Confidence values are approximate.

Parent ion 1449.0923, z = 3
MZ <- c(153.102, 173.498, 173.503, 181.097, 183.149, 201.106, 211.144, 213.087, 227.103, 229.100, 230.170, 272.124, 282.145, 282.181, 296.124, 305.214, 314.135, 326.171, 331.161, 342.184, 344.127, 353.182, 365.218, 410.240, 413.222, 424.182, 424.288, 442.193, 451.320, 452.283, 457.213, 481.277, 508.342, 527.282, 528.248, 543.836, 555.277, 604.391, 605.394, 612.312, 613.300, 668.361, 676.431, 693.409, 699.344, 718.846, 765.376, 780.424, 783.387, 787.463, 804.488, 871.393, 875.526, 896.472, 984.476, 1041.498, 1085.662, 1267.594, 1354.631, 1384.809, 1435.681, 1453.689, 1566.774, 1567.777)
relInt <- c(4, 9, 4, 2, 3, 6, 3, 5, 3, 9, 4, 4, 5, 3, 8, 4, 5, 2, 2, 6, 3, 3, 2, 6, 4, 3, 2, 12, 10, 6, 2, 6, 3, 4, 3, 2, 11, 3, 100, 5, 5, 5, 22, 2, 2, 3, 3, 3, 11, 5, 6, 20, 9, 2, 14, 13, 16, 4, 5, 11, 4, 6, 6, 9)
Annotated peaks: 451.32 [y1 +K(tmtpro)], 508.34 [y2 +G], 605.39 [y3 +P], 676.43 [y4 +A], 804.49 [y5 +Q], 875.53 [y6 +A], 1085.66 [y8 +PL], 1384.81 [y11 +PTT], 452.28 [b1 +(tmtpro)-F], 612.31 [b2 +C(cam)], 699.34 [b3 +S], 871.39 [b5 +GD], 984.48 [b6 +L], 1041.50 [b7 +G], 1267.59 [b9 +PE], 1354.63 [b10 +S], 1453.69 [b11 +V], 1566.77 [b12 +L], 787.46 [y5-NH3], 1435.68 [b11-H2O], 424.29 [a1], 183.15 [internal-LP-CO], 201.11 [internal-PM-CO], 211.14 [internal-LP], 213.09 [internal-PD], 227.10 [internal-PE], 229.10 [internal-PM], 272.12 [internal-AEA], 282.18 [internal-PLA], 296.12 [internal-PES-H2O], 314.14 [internal-PES], 326.17 [internal-LPD], 342.18 [internal-PML], 344.13 [internal-DPM], 410.24 [internal-PLAQ], 413.22 [internal-PMLA], 442.19 [internal-PDTQ], 457.21 [internal-LDPM], 481.28 [internal-PLAQA], 555.28 [internal-PDTQL], 613.30 [internal-PMLAEA], 668.36 [internal-PDTQLL], 305.21 [tag ion], 1567.78 [b12+i]
Best match: (tmtpro)-FC(cam)SGDLGPESVLPDTQLLDPMLAEAPTTPLAQAPGK(tmtpro) (99%)
PTMs: a TMTpro tag on the N-terminus, carbamidomethylation on C2 and a TMTpro tag on K36 | Error: +0.7 ppm | Explained intensity: 84% | Backbone bonds with an ion: 18 of 35 | From protein: Long-chain fatty acid transport protein 1 (Slc27a1, P97849) | Neutral mass: 4344.255 Da | Order not shown by the fragments: G4-D5, P8-E9, P13-A25, P26-T28, P29-L30

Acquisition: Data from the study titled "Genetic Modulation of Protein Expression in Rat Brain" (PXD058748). Sample: Rattus norvegicus. Recorded for this sample: material: whole brain. The proteins underwent trypsin digestion. For these measurements the instrument was Orbitrap Fusion and fragmentation was done by HCD.